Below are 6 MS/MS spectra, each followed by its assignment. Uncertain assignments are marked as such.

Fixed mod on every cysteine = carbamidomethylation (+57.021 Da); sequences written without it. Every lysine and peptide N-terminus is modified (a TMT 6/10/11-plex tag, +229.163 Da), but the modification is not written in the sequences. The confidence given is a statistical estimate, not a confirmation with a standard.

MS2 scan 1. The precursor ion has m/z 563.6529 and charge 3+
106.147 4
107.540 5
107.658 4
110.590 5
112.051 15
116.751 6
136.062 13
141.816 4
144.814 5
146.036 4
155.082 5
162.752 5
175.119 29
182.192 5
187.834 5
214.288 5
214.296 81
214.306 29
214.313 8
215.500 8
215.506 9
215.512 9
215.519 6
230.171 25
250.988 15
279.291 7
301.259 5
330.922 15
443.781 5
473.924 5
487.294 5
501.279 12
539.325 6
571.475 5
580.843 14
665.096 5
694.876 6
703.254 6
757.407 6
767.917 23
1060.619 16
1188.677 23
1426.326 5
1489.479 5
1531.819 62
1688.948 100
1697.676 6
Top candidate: AKGNGSSQPGTAR
Reliability: 0.90
Calculated mass: 1687.9371 Da
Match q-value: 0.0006
Species: Homo sapiens
Fragment matches: 175.119 is y1, 230.171 is whole tag, 443.781 is b5++, 487.294 is b6++, 501.279 is y5, 694.876 is y12++, 1060.619 is b7, 1188.677 is b8, 1688.948 is p

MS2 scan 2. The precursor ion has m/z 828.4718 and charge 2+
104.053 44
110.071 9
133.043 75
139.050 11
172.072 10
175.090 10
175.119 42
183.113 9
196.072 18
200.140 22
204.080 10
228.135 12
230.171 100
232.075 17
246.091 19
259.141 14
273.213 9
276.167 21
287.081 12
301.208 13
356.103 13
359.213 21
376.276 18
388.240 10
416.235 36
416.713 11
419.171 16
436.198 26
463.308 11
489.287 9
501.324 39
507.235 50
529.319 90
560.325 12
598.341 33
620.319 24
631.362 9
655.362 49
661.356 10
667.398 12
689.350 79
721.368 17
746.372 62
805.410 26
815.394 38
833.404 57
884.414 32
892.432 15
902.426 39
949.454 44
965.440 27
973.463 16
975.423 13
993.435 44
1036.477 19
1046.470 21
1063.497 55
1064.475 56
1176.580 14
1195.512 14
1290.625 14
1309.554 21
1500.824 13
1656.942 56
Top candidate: ASTAASSALGFSK
Reliability: 0.90
Calculated mass: 1654.9296 Da
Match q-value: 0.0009
Species: Homo sapiens
Fragment matches: 230.171 is whole tag, 273.213 is a1, 301.208 is b1, 376.276 is y1, 388.240 is b2, 463.308 is y2, 489.287 is b3, 560.325 is b4, 631.362 is b5, 667.398 is y4

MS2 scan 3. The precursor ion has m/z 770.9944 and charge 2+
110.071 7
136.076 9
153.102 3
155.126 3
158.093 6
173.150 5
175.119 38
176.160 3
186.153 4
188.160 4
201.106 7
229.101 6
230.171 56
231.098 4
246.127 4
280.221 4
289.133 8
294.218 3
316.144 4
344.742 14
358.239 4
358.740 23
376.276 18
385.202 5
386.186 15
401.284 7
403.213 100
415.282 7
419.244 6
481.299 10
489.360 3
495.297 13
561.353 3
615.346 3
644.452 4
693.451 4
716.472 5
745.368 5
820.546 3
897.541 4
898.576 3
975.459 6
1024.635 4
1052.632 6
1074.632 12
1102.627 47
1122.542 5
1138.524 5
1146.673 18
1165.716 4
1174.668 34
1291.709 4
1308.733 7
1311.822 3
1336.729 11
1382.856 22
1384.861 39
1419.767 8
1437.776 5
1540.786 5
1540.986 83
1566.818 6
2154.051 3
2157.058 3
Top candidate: GKGFGFIK
Reliability: 0.90
Calculated mass: 1539.9746 Da
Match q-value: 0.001
Species: Homo sapiens
Fragment matches: 230.171 is whole tag, 376.276 is y1, 489.360 is y2, 644.452 is b2, 693.451 is y4, 897.541 is y6, 1024.635 is a6, 1052.632 is b6, 1165.716 is b7, 1540.986 is p

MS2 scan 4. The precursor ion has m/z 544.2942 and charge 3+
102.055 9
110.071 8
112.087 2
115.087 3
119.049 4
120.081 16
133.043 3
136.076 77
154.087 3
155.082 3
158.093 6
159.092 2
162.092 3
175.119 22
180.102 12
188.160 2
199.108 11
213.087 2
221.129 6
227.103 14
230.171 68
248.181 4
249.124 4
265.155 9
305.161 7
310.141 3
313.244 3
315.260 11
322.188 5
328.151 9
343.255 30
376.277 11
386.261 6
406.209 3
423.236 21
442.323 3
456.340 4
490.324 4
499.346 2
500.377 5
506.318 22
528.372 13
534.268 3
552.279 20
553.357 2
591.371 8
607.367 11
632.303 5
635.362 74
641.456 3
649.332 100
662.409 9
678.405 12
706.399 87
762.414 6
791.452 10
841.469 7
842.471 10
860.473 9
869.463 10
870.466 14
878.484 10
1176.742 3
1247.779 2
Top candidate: LYEAYLPETFR
Reliability: 0.99
Calculated mass: 1629.8605 Da
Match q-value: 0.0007
Species: Homo sapiens
Fragment matches: 102.055 is immonium E, 112.087 is immonium R-NH3, 120.081 is immonium F, 136.076 is immonium Y, 158.093 is y1-NH3, 175.119 is y1, 199.108 is int PE-CO, 221.129 is int TF-CO, 227.103 is int PE, 230.171 is whole tag, 249.124 is int TF, 305.161 is y2-NH3, 310.141 is int PET-H2O, 315.260 is a1, 322.188 is y2, 328.151 is int PET, 343.255 is b1, 406.209 is y3-NH3, 423.236 is y3, 506.318 is b2, 534.268 is y4-H2O, 552.279 is y4, 607.367 is a3, 632.303 is y5-NH3, 635.362 is b3, 649.332 is y5, 678.405 is a4, 706.399 is b4, 762.414 is y6, 841.469 is a5, 869.463 is b5

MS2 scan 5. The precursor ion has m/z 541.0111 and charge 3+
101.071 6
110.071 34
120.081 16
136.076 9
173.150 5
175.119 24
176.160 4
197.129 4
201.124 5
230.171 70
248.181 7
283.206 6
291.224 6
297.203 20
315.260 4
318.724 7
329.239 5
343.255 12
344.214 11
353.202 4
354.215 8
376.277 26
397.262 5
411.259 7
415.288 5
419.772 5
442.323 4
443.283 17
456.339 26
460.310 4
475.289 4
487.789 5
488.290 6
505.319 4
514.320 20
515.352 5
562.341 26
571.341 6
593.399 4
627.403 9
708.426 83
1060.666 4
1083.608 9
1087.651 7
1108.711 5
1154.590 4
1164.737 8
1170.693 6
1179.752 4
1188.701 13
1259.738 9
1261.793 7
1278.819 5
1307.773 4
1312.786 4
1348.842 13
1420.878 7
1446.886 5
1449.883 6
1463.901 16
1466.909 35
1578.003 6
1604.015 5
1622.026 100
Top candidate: NVALTTFLKR
Reliability: 0.65
Fragment matches: 120.081 is immonium F, 175.119 is y1, 230.171 is whole tag, 344.214 is b1, 415.288 is a2, 443.283 is b2, 514.320 is b3, 515.352 is y2-NH3, 627.403 is b4

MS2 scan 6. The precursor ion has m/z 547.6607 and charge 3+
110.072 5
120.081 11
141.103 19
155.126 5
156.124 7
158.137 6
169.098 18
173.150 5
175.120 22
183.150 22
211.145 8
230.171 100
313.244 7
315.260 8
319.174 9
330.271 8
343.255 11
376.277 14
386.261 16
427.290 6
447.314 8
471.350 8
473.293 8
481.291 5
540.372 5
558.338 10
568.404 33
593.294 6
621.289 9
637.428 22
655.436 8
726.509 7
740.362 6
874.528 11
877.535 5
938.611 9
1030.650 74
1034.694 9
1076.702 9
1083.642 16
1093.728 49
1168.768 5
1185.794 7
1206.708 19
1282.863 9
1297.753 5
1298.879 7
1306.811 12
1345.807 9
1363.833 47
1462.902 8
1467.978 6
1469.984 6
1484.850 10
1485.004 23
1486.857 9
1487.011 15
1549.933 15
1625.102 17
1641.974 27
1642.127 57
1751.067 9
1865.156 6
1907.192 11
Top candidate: LMKHDVNLGR
Reliability: 0.90
Calculated mass: 1639.9598 Da
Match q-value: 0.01
Species: Homo sapiens
Fragment matches: 110.072 is immonium H, 175.120 is y1, 230.171 is whole tag, 315.260 is a1, 343.255 is b1, 558.338 is y5, 1083.642 is b5

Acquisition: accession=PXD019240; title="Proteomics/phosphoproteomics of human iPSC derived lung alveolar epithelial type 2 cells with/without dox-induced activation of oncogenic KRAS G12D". Sample: Homo sapiens. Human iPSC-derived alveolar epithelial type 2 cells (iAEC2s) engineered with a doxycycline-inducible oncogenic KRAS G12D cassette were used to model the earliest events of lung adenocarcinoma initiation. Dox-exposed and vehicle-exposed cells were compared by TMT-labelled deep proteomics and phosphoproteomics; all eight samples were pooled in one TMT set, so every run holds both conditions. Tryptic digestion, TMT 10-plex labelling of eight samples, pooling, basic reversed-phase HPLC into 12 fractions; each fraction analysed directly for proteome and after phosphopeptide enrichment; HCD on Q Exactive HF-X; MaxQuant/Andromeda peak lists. The protease used was trypsin. What were the spectra measured on? Q Exactive HF-X. These are deconvoluted peaks, so an ion of higher charge, the precursor included, can appear at its 1+ m/z.